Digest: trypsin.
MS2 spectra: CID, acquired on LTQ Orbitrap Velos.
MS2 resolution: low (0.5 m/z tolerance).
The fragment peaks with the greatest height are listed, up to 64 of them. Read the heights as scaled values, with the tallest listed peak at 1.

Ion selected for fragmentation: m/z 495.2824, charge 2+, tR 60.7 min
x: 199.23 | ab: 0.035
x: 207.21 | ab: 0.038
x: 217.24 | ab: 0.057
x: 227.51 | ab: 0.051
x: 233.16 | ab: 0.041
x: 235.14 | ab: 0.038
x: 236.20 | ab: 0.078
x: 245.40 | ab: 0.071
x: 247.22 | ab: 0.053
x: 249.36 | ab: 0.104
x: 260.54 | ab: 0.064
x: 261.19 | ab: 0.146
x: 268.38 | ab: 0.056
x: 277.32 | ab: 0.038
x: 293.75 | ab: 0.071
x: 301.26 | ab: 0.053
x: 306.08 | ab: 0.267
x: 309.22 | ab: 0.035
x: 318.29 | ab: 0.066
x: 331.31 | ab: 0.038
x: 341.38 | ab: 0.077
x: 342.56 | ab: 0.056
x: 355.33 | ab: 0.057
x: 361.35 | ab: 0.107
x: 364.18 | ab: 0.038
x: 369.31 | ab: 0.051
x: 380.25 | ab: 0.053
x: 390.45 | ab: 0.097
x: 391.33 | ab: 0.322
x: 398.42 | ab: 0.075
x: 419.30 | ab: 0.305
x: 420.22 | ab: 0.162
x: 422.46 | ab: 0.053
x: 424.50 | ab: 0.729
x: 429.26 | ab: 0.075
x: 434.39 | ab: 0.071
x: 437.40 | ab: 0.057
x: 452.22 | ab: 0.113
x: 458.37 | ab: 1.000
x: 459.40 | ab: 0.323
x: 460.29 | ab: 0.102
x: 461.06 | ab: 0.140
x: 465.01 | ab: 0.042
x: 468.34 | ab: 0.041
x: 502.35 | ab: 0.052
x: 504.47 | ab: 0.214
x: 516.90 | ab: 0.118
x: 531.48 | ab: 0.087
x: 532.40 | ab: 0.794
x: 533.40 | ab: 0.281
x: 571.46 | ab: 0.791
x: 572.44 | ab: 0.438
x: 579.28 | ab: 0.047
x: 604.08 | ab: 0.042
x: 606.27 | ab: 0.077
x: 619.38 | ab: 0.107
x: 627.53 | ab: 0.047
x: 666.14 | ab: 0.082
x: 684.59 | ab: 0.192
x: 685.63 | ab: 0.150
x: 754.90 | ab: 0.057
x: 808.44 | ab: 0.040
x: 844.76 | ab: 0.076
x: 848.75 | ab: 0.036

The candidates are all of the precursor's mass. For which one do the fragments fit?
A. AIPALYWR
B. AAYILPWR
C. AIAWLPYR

B, that is, AAYILPWR. b and y ions that find a matching peak: 2 for A, 9 for B and 1 for C.

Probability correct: 99%
Ion assignments:
y(2)	361.35
b(4)	419.30
y(6)(2+)	424.50
y(3)	458.37
y(3) 13C	459.40
a(5)	504.47
b(5)	532.40
b(5) 13C	533.40
y(4)	571.46
y(5)	684.59